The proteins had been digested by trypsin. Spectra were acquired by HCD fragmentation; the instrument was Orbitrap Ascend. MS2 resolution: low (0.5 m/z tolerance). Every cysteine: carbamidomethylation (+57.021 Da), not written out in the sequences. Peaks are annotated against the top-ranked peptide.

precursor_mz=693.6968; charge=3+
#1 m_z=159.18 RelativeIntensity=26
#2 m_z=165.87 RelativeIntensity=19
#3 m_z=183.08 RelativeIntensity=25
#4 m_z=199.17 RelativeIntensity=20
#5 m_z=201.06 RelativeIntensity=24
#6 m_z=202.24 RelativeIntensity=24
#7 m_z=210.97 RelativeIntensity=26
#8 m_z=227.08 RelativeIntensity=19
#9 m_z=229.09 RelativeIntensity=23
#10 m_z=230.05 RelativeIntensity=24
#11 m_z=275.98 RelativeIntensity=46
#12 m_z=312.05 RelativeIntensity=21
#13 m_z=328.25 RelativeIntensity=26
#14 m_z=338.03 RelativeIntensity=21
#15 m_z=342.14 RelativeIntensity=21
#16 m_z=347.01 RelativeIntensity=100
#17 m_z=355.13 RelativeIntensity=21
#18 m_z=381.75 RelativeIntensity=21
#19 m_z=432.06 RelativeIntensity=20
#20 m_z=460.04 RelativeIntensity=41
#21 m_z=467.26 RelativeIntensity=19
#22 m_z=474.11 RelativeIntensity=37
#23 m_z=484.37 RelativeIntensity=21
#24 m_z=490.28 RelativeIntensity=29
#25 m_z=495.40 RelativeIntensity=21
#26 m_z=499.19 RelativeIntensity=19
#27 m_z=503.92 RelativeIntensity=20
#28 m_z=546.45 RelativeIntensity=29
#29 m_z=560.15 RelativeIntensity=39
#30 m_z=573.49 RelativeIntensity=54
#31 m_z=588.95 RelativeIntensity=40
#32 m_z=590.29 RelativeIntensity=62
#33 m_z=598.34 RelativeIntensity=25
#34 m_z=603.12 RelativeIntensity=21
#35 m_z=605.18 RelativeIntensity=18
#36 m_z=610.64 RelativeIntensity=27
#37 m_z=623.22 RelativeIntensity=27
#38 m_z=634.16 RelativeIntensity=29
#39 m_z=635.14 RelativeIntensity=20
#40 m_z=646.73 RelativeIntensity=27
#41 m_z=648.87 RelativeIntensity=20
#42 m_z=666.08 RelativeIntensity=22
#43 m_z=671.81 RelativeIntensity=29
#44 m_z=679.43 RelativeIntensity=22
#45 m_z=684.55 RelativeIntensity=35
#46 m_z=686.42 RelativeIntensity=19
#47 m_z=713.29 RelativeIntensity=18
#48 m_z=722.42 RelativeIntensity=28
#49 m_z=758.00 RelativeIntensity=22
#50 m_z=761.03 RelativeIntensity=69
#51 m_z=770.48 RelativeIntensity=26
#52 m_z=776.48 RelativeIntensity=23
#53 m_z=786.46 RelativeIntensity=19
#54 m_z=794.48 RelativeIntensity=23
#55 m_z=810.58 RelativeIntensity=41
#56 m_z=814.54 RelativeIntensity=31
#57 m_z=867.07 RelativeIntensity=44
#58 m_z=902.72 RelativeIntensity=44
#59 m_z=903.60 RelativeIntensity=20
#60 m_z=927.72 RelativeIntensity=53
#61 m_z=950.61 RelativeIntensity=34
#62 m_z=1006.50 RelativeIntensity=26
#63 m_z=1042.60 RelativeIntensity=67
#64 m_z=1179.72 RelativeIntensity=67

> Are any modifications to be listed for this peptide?
Yes. Modification(s): a heavy SILAC label on R18.

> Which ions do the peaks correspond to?
474.11,y4
573.49,y5
686.42,y6
814.54,y7
927.72,y8
1042.60,y9
1179.72,y10
590.29,y10²⁺
761.03,y13²⁺
810.58,y14²⁺
867.07,y15²⁺
902.72,y16²⁺
275.98,b2
347.01,b3
460.04,b4
794.48,b14-H2O²⁺

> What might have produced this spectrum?
- CDAIVDLIHDIQIVSTTR[Label:13C(6)15N(4)] | very strong

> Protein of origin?
Nuclear pore membrane glycoprotein 210 (NUP210, Q8TEM1), residues 109 to 126.

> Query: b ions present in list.
b2, b3 and b4.